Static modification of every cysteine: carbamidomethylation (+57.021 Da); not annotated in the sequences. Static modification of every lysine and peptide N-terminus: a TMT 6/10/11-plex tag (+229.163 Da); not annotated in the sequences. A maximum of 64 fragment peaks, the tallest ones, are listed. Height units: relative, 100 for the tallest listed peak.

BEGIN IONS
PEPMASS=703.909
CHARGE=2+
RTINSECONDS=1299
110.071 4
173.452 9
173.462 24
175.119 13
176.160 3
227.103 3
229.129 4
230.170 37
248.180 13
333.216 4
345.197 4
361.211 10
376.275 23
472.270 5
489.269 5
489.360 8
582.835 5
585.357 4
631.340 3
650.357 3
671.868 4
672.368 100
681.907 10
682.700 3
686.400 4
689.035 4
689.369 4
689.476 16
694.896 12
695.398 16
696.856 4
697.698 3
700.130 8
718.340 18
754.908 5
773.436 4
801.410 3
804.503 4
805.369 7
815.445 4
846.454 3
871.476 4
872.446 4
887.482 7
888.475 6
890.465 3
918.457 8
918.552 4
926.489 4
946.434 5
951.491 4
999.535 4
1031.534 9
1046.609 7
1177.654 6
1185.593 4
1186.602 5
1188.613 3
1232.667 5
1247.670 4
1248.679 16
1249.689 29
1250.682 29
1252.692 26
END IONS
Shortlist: {"MQNDSILK": 0.99}
Molecular formula: C55[13C]8H109N13[15N]2O18S
Explained intensity: 31%
From protein: Torsin-1A-interacting protein 1 (TOR1AIP1, Q5JTV8)
Protein positions: 301-308
Species: Homo sapiens
Neutral mass: 1405.803 Da
Order taken from the database: none
Peak labels: y1 = 376.275, y2 = 489.360, y4 = 689.476, y5 = 804.503, y6 = 918.552, y7 = 1046.609, b1 = 361.211, b2 = 489.269, b4 = 718.340, b5 = 805.369, b6 = 918.457, b7 = 1031.534, a1 = 333.216, a6 = 890.465, precursor-H2O(2+) = 694.896, precursor-NH3(2+) = 695.398, cleaved tag = 230.170

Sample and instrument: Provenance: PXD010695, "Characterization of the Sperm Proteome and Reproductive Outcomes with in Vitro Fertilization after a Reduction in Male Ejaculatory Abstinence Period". The analysed material came from Homo sapiens. Sample conditions: material: sperm from semen; clinical group: normal. The enzyme used for digestion was trypsin. Spectra were acquired by HCD fragmentation; the instrument was Orbitrap Fusion.